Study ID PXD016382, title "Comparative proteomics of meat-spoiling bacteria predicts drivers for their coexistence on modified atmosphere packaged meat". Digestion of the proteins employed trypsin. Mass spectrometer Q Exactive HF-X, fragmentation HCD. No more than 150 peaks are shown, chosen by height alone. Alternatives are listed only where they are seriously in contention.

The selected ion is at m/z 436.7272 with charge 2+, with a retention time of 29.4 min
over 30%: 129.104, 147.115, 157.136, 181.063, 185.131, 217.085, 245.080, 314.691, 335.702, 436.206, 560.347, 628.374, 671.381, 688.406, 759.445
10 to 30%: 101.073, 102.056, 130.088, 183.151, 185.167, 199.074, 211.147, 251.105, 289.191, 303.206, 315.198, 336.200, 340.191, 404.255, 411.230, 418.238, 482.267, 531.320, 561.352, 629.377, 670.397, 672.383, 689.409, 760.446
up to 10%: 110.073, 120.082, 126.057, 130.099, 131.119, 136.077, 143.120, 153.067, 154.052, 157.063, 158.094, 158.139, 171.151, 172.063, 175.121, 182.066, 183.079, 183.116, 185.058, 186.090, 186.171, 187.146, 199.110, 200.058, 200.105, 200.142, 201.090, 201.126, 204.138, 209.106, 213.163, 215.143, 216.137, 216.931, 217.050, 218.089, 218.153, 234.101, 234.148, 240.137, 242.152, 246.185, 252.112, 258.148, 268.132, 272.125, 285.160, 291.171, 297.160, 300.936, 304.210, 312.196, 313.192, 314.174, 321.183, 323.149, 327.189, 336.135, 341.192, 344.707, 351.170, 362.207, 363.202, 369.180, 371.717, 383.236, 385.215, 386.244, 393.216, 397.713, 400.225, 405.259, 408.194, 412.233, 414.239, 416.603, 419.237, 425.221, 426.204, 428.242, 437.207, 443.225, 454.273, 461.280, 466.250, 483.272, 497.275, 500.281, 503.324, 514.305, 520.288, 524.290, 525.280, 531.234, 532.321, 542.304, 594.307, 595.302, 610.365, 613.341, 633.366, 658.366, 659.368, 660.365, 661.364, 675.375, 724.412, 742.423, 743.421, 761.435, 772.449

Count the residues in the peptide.
8 amino acid residues.

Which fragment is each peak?
147.115: y1; 218.153: y2; 289.191: y3; 418.238: y4; 531.320: y5; 628.374: y6; 314.691: y6++; 245.080: b2; 129.104: y1-H2O; 130.088: y1-NH3; 200.142: y2-H2O; 201.126: y2-NH3; 400.225: y4-H2O; 610.365: y6-H2O; 217.085: a2; 272.125: EAA internal; 314.174: LEA internal; 340.191: EPL internal; 385.215: LEAA internal; 411.230: PLEA internal; 482.267: PLEAA internal; 102.056: immonium E; 218.089: a2 iso1; 341.192: EPL internal iso1; 412.233: PLEA internal iso1; 483.272: PLEAA internal iso1; 532.321: y5 iso1; 629.377: y6 iso1

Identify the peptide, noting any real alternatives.
DEPLEAAK
Chance of being right: 0.95